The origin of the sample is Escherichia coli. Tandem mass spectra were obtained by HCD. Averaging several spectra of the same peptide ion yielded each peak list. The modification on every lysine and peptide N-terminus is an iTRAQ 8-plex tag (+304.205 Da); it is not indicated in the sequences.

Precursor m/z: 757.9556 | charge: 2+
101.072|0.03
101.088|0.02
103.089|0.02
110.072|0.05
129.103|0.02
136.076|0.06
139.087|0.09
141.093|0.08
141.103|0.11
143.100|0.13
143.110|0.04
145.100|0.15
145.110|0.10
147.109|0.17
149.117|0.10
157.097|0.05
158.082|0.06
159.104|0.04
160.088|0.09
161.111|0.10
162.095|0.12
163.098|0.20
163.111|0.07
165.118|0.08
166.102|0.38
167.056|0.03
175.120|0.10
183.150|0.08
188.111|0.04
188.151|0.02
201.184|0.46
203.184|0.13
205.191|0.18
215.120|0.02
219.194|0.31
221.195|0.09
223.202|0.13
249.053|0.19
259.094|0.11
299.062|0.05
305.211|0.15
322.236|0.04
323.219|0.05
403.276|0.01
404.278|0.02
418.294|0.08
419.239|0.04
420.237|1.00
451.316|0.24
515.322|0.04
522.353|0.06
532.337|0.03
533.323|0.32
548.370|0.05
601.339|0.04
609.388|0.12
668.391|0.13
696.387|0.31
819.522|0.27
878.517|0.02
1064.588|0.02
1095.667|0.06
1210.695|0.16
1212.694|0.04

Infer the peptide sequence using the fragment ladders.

Precursor m/z 757.9556, charge 2+, neutral mass 1513.897 Da.

Here is the y series, read from the C-terminus and starting from water plus a proton (19.018):
y1 451.316: +432.298 = K(+304.21)
y2 522.353: +71.037 = A
y3 609.388: +87.035 = S
y5 819.522: +210.134 = perhaps L/I + P (order unknown)
y7 1095.667: +276.145 = perhaps L/I + Y (order unknown)
Step from the last y ion to MH+: 419.24 = D with the terminal +304.21

b ions read from the N-terminal end; the starting point is a proton (1.007):
b1 420.237: +419.230 = D with the terminal +304.21
b2 533.323: +113.086 = L/I
b3 696.387: +163.064 = Y
b? 1064.588: +368.201 = unidentified residues
How far from the last b ion to MH+ minus water? 432.31 = K(+304.21)

These steps get as far as DLY[210.134 Da]SAK, leaving the gaps open. I and L are not distinguished.

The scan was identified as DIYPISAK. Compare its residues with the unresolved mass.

210.134 Da is PI, whose residues add up to 210.137.
Calculated mass 1513.897 Da; observed 1513.897 Da.

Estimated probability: 0.99
Labelled peaks: 420.237 [b1], 533.323 [b2], 696.387 [b3], 819.522 [y5], 451.316 [y1], 305.211 [cleaved tag], 668.391 [a3], 609.388 [y3], 522.353 [y2], 136.076 [Y immonium], 1095.667 [y7], 1064.588 [b7]